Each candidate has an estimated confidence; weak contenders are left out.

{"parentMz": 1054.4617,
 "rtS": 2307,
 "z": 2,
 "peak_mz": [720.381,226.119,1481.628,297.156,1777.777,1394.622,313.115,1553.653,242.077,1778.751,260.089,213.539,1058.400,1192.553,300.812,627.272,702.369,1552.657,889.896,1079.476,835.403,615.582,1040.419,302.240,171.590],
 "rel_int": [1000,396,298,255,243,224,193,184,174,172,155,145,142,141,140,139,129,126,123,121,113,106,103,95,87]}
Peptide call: GDSAPQASSDLEDDPHTHTK (prob. 90%)
Modifications: none
Formula: C85H130N26O37
Theoretical neutral mass: 2106.9090 Da
Explained intensity: 78%
Cleavages seen: 9 of 19
Organism: Rattus norvegicus
What each peak is:
720.381 y6
835.403 y7
1079.476 y9
1192.553 y10
1394.622 y12
1481.628 y13
1552.657 y14
1777.777 y16
260.089 b3
627.272 b7
702.369 y6-H2O
242.077 b3-H2O
313.115 b4-H2O
226.119 internal PQ
297.156 internal APQ
1553.653 y14 isotope

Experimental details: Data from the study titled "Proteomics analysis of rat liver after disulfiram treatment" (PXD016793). The sample comes from Rattus norvegicus. Liver homogenized in sodium deoxycholate buffer, reduced/alkylated (TCEP, chloroacetamide), trypsin digested, SDB-RPS StageTip cleanup; nanoLC C18 120 min gradient, Q Exactive HF-X DDA top20 HCD positive mode; MaxQuant LFQ. The digestion used trypsin. Fragmentation technique: HCD.